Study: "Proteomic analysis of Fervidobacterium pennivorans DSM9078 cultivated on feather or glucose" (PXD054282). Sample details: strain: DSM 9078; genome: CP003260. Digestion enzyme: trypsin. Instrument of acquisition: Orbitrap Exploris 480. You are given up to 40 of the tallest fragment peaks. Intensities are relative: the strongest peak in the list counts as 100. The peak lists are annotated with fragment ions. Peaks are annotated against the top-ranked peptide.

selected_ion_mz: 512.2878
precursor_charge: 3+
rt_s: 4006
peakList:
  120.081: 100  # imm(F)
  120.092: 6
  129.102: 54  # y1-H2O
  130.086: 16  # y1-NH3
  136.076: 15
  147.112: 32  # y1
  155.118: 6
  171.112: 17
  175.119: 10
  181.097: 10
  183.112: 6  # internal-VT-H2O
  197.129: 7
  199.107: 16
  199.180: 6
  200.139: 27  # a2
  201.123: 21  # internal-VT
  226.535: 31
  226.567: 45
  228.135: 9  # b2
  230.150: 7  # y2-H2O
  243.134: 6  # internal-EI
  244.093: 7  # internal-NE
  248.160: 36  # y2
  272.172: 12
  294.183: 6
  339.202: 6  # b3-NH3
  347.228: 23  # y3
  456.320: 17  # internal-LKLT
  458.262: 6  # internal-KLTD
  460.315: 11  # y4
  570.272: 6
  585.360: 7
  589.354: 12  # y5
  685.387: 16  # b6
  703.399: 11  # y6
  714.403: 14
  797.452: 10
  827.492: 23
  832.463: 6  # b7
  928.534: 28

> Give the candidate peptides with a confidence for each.
  NLKLTDFNEIVTK (99%)

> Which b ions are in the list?
b2, b6 and b7.

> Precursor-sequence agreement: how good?
+0.9 ppm, based on a calculated m/z of 512.2874.

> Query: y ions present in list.
y1, y2, y3, y4, y5 and y6.